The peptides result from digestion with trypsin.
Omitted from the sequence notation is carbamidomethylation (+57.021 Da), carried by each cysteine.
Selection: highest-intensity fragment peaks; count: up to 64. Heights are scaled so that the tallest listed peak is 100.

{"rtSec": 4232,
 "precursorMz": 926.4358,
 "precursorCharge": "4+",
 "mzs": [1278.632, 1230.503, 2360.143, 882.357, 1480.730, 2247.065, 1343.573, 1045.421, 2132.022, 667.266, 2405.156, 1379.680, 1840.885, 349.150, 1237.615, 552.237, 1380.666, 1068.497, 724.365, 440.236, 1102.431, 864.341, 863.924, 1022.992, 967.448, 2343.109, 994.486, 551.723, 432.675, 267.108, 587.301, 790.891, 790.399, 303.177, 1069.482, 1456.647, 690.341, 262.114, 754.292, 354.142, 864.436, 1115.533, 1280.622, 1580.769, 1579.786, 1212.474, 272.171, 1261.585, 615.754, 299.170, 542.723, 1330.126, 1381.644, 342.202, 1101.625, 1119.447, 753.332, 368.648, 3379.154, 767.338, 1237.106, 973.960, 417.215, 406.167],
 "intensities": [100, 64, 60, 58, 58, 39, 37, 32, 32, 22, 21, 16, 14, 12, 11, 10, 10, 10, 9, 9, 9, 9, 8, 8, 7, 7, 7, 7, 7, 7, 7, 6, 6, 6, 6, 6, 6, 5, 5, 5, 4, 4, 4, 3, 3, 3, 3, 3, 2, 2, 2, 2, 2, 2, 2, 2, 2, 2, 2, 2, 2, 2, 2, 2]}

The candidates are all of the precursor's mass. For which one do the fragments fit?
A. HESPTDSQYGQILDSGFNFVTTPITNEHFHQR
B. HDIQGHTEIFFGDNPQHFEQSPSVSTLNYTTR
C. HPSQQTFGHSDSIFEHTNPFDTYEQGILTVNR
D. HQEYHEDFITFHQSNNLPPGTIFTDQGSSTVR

A (HESPTDSQYGQILDSGFNFVTTPITNEHFHQR). Matched ions (b and y): 34 for A, 0 for B, 0 for C and 0 for D.

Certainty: 0.99
Annotation:
* 267.108 = b2
* 299.170 = int. GQI
* 303.177 = y2
* 342.202 = int. ILD
* 349.150 = int. QYG
* 354.142 = b3
* 368.648 = b7-H2O++
* 432.675 = b8-H2O++
* 440.236 = y3
* 542.723 = b10-H2O++
* 551.723 = b10++
* 552.237 = b5
* 587.301 = y4
* 615.754 = b11++
* 667.266 = b6
* 690.341 = y11++
* 724.365 = y5
* 754.292 = b7
* 790.399 = y13++
* 863.924 = y14++
* 864.341 = b8-H2O
* 882.357 = b8
* 967.448 = y7
* 994.486 = y16++
* 1022.992 = y17++
* 1045.421 = b9
* 1068.497 = y8
* 1102.431 = b10
* 1115.533 = y19-NH3++
* 1212.474 = b11-H2O
* 1230.503 = b11
* 1237.106 = y21++
* 1261.585 = b23++
* 1278.632 = y10
* 1343.573 = b12
* 1379.680 = y11
* 1456.647 = b13
* 1480.730 = y12
* 1579.786 = y13
* 1840.885 = y15
* 2132.022 = y18
* 2247.065 = y19
* 2343.109 = y20-NH3
* 2360.143 = y20